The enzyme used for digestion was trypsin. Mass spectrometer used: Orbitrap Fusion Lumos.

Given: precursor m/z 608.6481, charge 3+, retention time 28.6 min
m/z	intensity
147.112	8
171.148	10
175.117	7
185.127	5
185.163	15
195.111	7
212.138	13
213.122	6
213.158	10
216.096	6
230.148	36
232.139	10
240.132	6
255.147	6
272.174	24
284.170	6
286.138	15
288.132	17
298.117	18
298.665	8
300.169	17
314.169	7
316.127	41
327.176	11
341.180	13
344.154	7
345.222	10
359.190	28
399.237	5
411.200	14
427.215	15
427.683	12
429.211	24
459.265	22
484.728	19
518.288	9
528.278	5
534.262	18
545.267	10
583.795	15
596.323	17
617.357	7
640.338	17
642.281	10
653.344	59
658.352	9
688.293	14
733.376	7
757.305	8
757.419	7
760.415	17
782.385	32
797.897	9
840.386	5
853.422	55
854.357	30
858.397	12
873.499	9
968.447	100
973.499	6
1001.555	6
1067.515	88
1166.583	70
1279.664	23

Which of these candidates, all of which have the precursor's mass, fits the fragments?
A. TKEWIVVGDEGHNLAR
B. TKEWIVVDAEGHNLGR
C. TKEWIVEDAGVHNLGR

Answer: B
b and y ions matched: 16 for A, 26 for B and 19 for C.

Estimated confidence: very strong
Fragment matches:
- 175.117: y1
- 232.139: y2
- 345.222: y3
- 459.265: y4
- 596.323: y5
- 298.665: y5^2+
- 653.344: y6
- 327.176: y6^2+
- 782.385: y7
- 853.422: y8
- 427.215: y8^2+
- 968.447: y9
- 484.728: y9^2+
- 1067.515: y10
- 534.262: y10^2+
- 1166.583: y11
- 583.795: y11^2+
- 1279.664: y12
- 640.338: y12^2+
- 733.376: y13^2+
- 797.897: y14^2+
- 230.148: b2
- 359.190: b3
- 545.267: b4
- 658.352: b5
- 757.419: b6
- 212.138: b2-18
- 213.122: b2-17
- 341.180: b3-18
- 185.163: internal IV-28
- 213.158: internal IV
- 272.174: internal WI-28
- 286.138: internal VDA
- 288.132: internal EW-28
- 298.117: internal EW-18
- 300.169: internal WI
- 314.169: internal VVD
- 316.127: internal EW
- 399.237: internal WIV
- 411.200: internal EWI-18
- 429.211: internal EWI
- 528.278: internal EWIV